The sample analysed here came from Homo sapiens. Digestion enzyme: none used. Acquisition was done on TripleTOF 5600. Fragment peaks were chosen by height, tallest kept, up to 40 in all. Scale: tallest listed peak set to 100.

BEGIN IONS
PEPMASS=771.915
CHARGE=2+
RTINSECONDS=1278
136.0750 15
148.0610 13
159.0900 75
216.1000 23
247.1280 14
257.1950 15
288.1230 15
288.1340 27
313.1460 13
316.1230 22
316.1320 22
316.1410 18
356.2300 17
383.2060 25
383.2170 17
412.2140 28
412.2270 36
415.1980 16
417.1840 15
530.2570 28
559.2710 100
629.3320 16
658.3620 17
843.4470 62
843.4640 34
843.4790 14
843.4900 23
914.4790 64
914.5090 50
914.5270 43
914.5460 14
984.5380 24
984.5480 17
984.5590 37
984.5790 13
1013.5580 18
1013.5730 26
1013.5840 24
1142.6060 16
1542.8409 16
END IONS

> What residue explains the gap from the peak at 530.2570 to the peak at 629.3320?
Here the gap is 99.0750, a match for valine (V) with its residue mass of 99.0684.

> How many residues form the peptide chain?
It has 15 residues.

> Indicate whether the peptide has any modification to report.
No, none.

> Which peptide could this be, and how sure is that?
LTWEVAGKVPTGGVE
Posterior probability: 99%
Close rivals: none in contention

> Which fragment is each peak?
- 559.27: y6
- 159.09: Imm-W
- 914.51: y10
- 843.46: y9
- 530.26: b4
- 383.21: b3-H2O
- 216.10: internal-TGG
- 1013.56: y11
- 356.23: internal-VAGK
- 984.55: b9
- 1142.61: y12
- 629.33: b5
- 415.20: internal-WEV
- 247.13: y2
- 148.06: y1

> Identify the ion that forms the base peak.
Ion: y6. m/z: 559.2710. Corresponds to the last 6 residues (PTGGVE), charge 1+.